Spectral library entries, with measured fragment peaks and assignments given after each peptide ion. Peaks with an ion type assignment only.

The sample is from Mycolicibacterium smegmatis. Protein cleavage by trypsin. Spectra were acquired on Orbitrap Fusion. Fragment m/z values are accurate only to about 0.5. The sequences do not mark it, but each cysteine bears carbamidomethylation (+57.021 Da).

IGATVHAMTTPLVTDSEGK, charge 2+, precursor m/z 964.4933
129.1	999	y1-H2O
204.2	504	y2
325.2	334	b4-H2O
343.3	385	b4
420.1	683	y4
535.3	341	y5
579.3	597	b6
636.3	863	y6
650.4	477	b7
744.0	635	y14(2+)
945.5	632	y9
946.5	455	y9 13C
955.8	657	precursor-H2O(2+)
1147.7	440	y11
1278.7	428	y12
Reliability: 99%

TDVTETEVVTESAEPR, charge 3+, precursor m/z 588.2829
157.1	237	y1-H2O
175.2	517	y1
199.1	332	b2-H2O
201.1	371	y3(2+)
217.2	261	b2
272.2	999	y2
316.1	310	b3
546.3	227	b5
559.4	760	y5
560.3	217	y5 13C
688.4	399	y6
789.5	406	y7
790.4	266	y7 13C
Reliability: 99%

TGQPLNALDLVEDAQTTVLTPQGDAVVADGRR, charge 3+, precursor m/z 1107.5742
159.1	555	b2
175.1	679	y1
287.1	348	b3
388.2	469	y3
843.4	320	y8
978.4	999	y19(2+)
1035.8	356	y20(2+)
1100.3	539	y21(2+)
1149.8	634	y22(2+)
1206.4	695	y23(2+)
1263.9	601	y24(2+)
1320.6	521	y25(2+)
1356.0	498	y26(2+)
Reliability: 99%